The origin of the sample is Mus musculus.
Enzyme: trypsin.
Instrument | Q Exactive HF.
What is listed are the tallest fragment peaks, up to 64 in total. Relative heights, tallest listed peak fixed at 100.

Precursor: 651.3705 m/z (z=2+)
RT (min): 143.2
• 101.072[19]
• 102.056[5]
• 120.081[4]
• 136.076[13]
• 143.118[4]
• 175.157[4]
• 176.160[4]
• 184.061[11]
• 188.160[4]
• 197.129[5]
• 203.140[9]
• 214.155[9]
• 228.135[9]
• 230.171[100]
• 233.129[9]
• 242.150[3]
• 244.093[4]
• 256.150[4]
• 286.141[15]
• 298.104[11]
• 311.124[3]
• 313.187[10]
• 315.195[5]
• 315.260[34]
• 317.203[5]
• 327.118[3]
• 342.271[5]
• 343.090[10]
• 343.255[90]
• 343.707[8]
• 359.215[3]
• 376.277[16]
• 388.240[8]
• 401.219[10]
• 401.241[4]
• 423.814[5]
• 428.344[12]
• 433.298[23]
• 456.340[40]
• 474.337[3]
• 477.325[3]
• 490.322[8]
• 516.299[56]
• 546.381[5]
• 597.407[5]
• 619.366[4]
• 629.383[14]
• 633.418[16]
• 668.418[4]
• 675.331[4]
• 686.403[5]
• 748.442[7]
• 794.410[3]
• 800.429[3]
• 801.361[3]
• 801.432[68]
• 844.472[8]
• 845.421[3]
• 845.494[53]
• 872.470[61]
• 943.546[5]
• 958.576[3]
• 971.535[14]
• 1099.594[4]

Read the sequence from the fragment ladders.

Taking the precursor at m/z 651.3705 with its charge of 2+, we get a neutral mass of 1300.726 Da.

The b series goes from the N-terminus, and its starting value is a proton (1.007):
b1 317.203: +316.196 = S with the terminal +229.16
b2 388.240: +71.037 = A
b3 516.299: +128.059 = Q
b4 629.383: +113.084 = L/I
b5 686.403: +57.020 = G
b6 801.432: +115.029 = D
b7 872.470: +71.038 = A
b8 971.535: +99.065 = V
b9 1099.594: +128.059 = Q
Subtract the last b ion from the whole peptide (MH+, less water): 184.13 = maybe A + L/I; order not shown

Reading, N- to C-terminus: [+229.1629]-SAQLGDAVQ{184.13} (unresolved stretches are given as masses). L is written for L/I.

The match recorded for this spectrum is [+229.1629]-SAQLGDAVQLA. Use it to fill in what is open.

184.13: LA, 184.121 by calculation
Total: 1300.719 Da calculated, 1300.726 Da from the precursor.

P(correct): 0.99
Fragment assignments: y2 203.140, b1 317.203, b2 388.240, b3 516.299, b4 629.383, b5 686.403, b6 801.432, b7 872.470, b8 971.535, b9 1099.594, y3-H2O 313.187, a7 844.472, a8 943.546, int(GDA) 244.093, int(LGD) 286.141, imm. Q 101.072, whole tag 230.171